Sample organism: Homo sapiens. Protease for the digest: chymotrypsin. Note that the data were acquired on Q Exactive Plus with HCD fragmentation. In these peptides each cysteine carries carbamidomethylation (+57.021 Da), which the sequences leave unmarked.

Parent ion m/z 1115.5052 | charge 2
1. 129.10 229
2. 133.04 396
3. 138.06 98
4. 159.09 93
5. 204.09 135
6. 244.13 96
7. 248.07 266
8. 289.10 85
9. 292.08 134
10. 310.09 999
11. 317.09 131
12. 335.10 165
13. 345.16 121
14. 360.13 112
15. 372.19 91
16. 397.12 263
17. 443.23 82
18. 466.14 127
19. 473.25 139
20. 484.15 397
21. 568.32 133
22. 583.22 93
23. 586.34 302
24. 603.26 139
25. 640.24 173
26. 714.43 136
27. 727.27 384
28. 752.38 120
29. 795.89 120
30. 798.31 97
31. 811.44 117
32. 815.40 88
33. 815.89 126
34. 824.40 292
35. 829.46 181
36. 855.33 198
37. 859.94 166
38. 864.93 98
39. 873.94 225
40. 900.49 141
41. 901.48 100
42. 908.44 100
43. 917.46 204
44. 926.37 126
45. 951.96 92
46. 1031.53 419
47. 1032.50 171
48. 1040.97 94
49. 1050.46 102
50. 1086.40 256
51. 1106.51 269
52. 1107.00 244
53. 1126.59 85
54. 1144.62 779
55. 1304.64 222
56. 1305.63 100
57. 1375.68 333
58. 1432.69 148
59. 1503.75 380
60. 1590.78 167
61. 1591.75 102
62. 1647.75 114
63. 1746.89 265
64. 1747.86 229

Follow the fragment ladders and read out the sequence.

The precursor m/z of 1115.5052 at charge 2+ translates to a neutral mass of 2228.996 Da.

y ladder as read from the C-terminus, with water plus a proton (19.018) as the base:
y2 310.09: +291.07 = a gap consistent with C(+57.02) + M
y3 397.12: +87.03 = S
y4 484.15: +87.03 = S
y5 583.22: +99.07 = V
y6 640.24: +57.02 = G
y7 727.27: +87.03 = S
y8 798.31: +71.04 = A
y9 855.33: +57.02 = G
y10 926.37: +71.04 = A
y11 1086.40: +160.03 = C(+57.02)
Last y ion to MH+: 1143.60 = residues left unassigned

b series, read from the N-terminus, starting from a proton (1.007):
b 345.16: +344.15 = residues left unassigned
b 473.25: +128.09 = K
b 586.34: +113.09 = L/I
b 714.43: +128.09 = K
b 829.46: +115.03 = D
b 900.49: +71.03 = A
b 1031.53: +131.04 = M
b 1144.62: +113.09 = L/I
b 1304.64: +160.02 = C(+57.02)
b 1375.68: +71.04 = A
b 1432.69: +57.01 = G

So far the sequence reads {344.15}KLKDAMLCAGASGVSS{291.07}, with masses in place of the unread parts. Each L may be isoleucine.

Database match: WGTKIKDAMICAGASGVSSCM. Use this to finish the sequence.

344.15 Da is WGT, whose residues add up to 344.148.
291.07 Da is C(+57.02)M, whose residues add up to 291.071.
The peptide's calculated mass is 2229.005 Da.

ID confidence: near certain
Peak labels: 133.04 is imm C(cam); 159.09 is imm W; 244.13 is int(KD); 248.07 is int(SC); 289.10 is int(CAG); 292.08 is y2-H2O+; 310.09 is y2+; 317.09 is int(SSC-H2O); 335.10 is int(SSC); 345.16 is b3+; 360.13 is int(CAGA); 397.12 is y3+; 466.14 is y4-H2O+; 473.25 is b4+; 484.15 is y4+; 568.32 is b5-H2O+; 583.22 is y5+; 586.34 is b5+; 640.24 is y6+; 714.43 is b6+; 727.27 is y7+; 752.38 is b14++; 795.89 is b15++; 798.31 is y8+; 811.44 is b7-H2O+; 815.40 is b16-H2O++; 815.89 is b16-NH3++; 824.40 is b16++; 829.46 is b7+; 855.33 is y9+; 864.93 is b17-H2O++; 873.94 is b17++; 900.49 is b8+; 908.44 is b18-H2O++; 917.46 is b18++; 926.37 is y10+; 951.96 is b19-H2O++; 1031.53 is b9+; 1040.97 is b20++; 1086.40 is y11+; 1106.51 is prec-H2O++; 1107.00 is prec-NH3++; 1126.59 is b10-H2O+; 1144.62 is b10+; 1304.64 is b11+; 1375.68 is b12+; 1432.69 is b13+; 1503.75 is b14+; 1590.78 is b15+; 1746.89 is b17+